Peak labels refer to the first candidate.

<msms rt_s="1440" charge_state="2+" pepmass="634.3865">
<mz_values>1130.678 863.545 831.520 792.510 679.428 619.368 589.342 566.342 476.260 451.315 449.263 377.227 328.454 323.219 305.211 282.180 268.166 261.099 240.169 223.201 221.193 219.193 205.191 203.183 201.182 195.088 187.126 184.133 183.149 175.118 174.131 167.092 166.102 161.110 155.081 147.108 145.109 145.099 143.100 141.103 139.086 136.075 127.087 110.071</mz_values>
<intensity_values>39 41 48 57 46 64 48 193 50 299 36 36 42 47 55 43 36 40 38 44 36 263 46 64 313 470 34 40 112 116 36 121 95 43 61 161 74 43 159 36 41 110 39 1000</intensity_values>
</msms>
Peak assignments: 451.32: y1, 566.34: y2, 679.43: y3, 792.51: y4, 863.55: y5, 195.09: b2, 476.26: b5, 589.34: b6, 167.09: a2, 127.09: internal GP-CO, 155.08: internal GP, 268.17: internal GPL, 282.18: internal PLA, 110.07: immonium H, 305.21: cleaved tag
Possible peptides: {"HGPLALIDK(+304.21)": "99%"}
Formula: C51[13C]7H98N15[15N]O15
Precursor error: -1.4 ppm
Intensity explained: 53%
Neutral mass: 1266.758 Da
Order not shown by the fragments: H1-G2, P3-L4

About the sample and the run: The digestion used trypsin. Data acquired on Q Exactive.